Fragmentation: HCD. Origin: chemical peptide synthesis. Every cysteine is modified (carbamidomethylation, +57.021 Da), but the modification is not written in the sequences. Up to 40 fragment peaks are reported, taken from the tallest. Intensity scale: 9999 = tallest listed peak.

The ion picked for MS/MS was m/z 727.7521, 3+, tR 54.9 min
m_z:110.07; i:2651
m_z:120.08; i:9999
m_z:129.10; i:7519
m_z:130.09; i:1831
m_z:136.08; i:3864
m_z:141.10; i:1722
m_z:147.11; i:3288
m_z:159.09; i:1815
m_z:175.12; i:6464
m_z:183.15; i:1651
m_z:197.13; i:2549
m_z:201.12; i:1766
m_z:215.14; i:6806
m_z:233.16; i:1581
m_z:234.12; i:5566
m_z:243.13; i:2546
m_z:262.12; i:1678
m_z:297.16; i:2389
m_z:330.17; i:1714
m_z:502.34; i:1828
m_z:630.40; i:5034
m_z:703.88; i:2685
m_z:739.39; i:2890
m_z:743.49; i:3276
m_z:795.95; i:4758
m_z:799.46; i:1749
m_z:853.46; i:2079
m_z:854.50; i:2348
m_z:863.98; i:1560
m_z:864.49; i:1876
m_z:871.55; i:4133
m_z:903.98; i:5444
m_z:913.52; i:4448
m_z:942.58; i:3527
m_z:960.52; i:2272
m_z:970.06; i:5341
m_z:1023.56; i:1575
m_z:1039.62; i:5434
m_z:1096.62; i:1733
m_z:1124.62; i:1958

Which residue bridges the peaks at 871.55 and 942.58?
The peaks are 71.03 apart, matching alanine (A) with residue mass 71.04.

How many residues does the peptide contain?
The peptide is 19 residues long.

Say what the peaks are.
175.12: y1 +R, 502.34: y4 +TLL, 630.40: y5 +Q, 743.49: y6 +I, 871.55: y7 +Q, 942.58: y8 +A, 1039.62: y9 +P, 799.46: y14^2+, 863.98: y15^2+ +E, 913.52: y16^2+ +V, 970.06: y17^2+ +L, 243.13: b2 +EL, 854.50: y7-NH3, 1023.56: b9-H2O, 1124.62: b10-H2O, 215.14: a2, 297.16: int. PAQ, 864.49: y15^2+ iso1

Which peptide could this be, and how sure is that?
ELLVERLGMTPAQIQTLLR - confident, 99%